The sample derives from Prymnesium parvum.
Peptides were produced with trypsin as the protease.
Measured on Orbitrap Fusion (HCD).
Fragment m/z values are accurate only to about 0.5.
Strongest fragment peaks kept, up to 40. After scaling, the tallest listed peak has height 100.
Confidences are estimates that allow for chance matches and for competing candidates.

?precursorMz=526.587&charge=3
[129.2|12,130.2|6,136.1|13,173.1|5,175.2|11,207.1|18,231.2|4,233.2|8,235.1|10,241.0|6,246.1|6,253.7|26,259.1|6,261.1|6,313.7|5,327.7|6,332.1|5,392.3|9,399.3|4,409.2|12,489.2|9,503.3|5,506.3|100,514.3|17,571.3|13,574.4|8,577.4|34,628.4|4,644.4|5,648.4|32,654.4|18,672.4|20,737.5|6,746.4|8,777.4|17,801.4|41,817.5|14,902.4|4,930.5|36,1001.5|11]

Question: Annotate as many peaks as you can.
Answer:
ion	m/z
y1 +R	175.2
y2 +A	246.1
y3 +Y	409.2
y4 +P	506.3
y4^2	253.7
y5 +A	577.4
y6 +A	648.4
y7 +E	777.4
b3 +RLE	399.3
b4 +D	514.3
b5 +G	571.3
b6 +T	672.4
b7 +E	801.4
b8 +E	930.5
b9 +A	1001.5
y4-NH3	489.2
b6-H2O	654.4
a1	129.2
a6	644.4
y3-NH3 or b7-H2O^2	392.3
immonium Y	136.1

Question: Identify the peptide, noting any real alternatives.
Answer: RLEDGTEEAAPYAR
Confidence: near certain